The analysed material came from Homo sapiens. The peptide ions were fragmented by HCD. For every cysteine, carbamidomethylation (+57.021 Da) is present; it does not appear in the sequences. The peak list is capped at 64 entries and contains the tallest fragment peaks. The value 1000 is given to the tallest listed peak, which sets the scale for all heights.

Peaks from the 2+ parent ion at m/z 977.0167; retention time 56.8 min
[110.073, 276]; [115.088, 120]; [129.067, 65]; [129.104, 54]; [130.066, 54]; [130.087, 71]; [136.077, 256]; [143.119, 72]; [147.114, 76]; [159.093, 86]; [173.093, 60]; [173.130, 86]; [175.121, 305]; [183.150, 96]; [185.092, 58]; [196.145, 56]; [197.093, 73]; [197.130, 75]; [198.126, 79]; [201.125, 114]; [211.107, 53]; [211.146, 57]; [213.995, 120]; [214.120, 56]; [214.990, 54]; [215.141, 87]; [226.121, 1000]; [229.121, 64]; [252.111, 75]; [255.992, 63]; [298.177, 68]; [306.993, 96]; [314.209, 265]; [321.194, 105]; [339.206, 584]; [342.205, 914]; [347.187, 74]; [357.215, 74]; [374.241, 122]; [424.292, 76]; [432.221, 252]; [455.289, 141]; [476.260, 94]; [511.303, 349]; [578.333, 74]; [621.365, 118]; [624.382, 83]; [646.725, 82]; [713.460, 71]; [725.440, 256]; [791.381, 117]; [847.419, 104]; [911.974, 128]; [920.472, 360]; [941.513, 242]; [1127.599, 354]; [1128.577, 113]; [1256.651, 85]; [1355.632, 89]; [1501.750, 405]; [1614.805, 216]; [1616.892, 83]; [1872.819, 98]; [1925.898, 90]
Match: IPQIGSTEWSETLHNLK [very strong]
Mods: none | Formula: C87H137N23O28 | Calculated monoisotopic mass: 1952.0003 Da | Precursor mass error: +9.5 ppm | Matched intensity: 55% | Bonds covered: 13 of 16 | Measured neutral mass: 1952.019 Da
Interpreted peaks:
internal PQ: 226.121
b3: 339.206
y13: 1501.750
y16(2+): 920.472
y9: 1127.599
y4: 511.303
imm H: 110.073
y6: 725.440
y8: 941.513
y14: 1614.805
y16-NH3(2+): 911.974
y3: 374.241
b3-H2O: 321.194
b15(2+): 847.419
a2: 183.150
internal TL: 215.141
imm W: 159.093
y10: 1256.651
y5: 624.382
internal PQ-CO: 198.126
y1: 147.114
internal HN: 252.111
internal TL-H2O: 197.130
y3-NH3: 357.215
b6-H2O: 578.333
y1-NH3: 130.087
b2: 211.146
y1-H2O: 129.104